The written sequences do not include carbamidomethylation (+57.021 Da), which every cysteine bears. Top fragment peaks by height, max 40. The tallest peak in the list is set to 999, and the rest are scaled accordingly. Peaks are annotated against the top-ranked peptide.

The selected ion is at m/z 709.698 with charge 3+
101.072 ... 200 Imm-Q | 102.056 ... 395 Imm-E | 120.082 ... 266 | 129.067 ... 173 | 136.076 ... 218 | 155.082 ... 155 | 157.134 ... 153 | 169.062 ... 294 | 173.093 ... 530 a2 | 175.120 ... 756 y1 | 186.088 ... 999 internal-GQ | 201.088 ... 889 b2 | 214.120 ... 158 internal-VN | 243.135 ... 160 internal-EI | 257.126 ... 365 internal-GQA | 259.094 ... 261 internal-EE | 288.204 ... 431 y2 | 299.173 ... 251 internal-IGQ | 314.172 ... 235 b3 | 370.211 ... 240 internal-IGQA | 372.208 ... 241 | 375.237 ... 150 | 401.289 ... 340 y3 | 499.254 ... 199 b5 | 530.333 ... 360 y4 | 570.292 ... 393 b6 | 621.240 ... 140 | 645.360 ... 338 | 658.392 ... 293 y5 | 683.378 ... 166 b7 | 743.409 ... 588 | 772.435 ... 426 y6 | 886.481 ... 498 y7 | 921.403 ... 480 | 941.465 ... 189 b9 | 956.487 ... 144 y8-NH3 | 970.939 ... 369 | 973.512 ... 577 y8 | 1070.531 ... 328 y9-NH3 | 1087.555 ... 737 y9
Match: AEIGQAIEEVNSNNQELLR (99%)
Molecular formula: C88H147N27O34; Matched intensity: 75%; From protein: Kinesin-like protein KIFC3 (KIFC3, Q9BVG8); Protein's organism: Homo sapiens; Observed mass: 2126.072 Da; Order not shown by the fragments: A1-E2, G4-Q5

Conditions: Taxonomy: Homo sapiens. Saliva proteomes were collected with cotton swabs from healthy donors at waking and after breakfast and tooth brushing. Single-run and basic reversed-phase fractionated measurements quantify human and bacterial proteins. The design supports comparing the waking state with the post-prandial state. Experimental condition: material: saliva; clinical group: healthy; fraction: 3. Proteins were digested with trypsin. Fragmented by HCD.